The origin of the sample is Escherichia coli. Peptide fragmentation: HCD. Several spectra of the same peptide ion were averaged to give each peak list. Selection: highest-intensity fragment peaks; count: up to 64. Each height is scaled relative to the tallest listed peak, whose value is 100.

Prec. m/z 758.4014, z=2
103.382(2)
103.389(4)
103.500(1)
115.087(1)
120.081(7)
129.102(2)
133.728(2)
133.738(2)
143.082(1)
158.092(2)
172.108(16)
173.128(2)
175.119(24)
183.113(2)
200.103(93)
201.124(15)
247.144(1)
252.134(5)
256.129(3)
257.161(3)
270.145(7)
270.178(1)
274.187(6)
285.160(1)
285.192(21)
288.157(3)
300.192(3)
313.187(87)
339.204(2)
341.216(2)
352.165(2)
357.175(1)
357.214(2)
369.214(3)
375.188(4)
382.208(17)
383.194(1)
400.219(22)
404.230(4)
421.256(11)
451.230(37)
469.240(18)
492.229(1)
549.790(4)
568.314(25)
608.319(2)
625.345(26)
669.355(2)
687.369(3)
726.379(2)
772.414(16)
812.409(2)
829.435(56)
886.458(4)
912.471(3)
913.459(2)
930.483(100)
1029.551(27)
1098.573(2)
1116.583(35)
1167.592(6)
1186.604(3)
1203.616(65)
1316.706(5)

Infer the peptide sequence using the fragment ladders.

Since the precursor at m/z 758.4014 has charge 2+, its neutral mass is 1514.788 Da.

y series (read from the C-terminus; start 19.018, water plus a proton):
y1 175.119: +156.101 = R
y2 274.187: +99.068 = V
y3 421.256: +147.069 = F
y5 625.345: +204.089 = a gap (could be F + G, in either order)
y6 772.414: +147.069 = F
y7 829.435: +57.021 = G
y8 930.483: +101.048 = T
y9 1029.551: +99.068 = V
y10 1116.583: +87.032 = S
y11 1203.616: +87.033 = S
y12 1316.706: +113.090 = L/I
Difference between MH+ and the last y ion: 199.09 = a gap (could be A + Q, in either order)

The b series goes from the N-terminus, and its starting value is a proton (1.007):
b2 200.103: +199.096 = a gap (could be A + Q, in either order)
b3 313.187: +113.084 = L/I
b4 400.219: +87.032 = S
b(n) 687.369: +287.150 = a gap (could be M + R, in either order)

Sequence with mass gaps: {199.096}LSSVTGF{204.089}FVR. L stands for leucine or isoleucine, which have the same mass.

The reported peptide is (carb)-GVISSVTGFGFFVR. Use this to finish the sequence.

Gap 199.096 -> (carb)-GV (199.096)
Gap 204.089 -> GF (204.090)
Calculated mass 1514.788 Da; observed 1514.788 Da.

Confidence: near certain
Fragment ions: 930.48 y8, 200.10 b2, 313.19 b3, 1203.62 y11, 829.44 y7, 451.23 internal GFFV, 1116.58 y10, 1029.55 y9, 625.35 y5, 175.12 y1, 400.22 b4, 285.19 a3, 469.24 b5-H2O, 382.21 b4-H2O, 172.11 a2, 772.41 y6, 201.12 internal IS, 421.26 y3, 120.08 F immonium, 270.15 internal ISS-H2O, 274.19 y2, 1316.71 y12, 375.19 internal SSVT, 549.79 y10-H2O²⁺, 404.23 y3-NH3, 300.19 internal VIS, 687.37 b7, 257.16 y2-NH3, 912.47 y8-H2O, 288.16 internal ISS, 913.46 y8-NH3, 173.13 internal IS-CO, 352.17 internal FGF, 726.38 b8-H2O, 183.11 internal IS-H2O, 812.41 y7-NH3, 1098.57 y10-H2O, 158.09 y1-NH3, 608.32 y5-NH3, 669.36 b7-H2O, 247.14 internal FV